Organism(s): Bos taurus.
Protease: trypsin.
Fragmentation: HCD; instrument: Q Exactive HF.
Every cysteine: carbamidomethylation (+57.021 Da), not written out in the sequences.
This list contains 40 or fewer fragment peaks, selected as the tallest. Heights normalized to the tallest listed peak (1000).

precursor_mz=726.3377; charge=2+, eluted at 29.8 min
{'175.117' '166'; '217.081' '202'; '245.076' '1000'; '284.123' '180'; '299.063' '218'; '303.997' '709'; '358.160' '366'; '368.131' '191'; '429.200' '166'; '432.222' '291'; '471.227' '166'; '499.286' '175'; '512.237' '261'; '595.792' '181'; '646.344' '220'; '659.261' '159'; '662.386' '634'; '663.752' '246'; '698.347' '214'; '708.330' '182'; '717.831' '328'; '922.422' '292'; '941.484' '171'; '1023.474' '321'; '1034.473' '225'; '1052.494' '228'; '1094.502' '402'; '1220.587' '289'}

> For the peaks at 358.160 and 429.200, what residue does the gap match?
That is a gap of 71.040, so it matches alanine (A) (residue mass 71.037).

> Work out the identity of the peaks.
b2 = 245.076 | y10 = 1094.502 | b3 = 358.160 | parent-NH3++ = 717.831 | y9 = 1023.474 | y8 = 922.422 | y4 = 432.222 | y9++ = 512.237 | y6 = 646.344 | a2 = 217.081 | y11-NH3++ = 595.792 | b4 = 429.200 | b6-H2O = 659.261

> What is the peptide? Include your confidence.
DEIATM(+15.99)ETINNGK
Match probability: 99%
Other candidates: none close

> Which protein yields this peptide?
4-trimethylaminobutyraldehyde dehydrogenase (ALDH9A1, Q2KJH9), residues 89 to 101.

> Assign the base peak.
m/z 245.076 is assigned as b2, that is, the first 2 residues (DE), charge 1+.

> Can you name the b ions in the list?
b2, b3 and b4.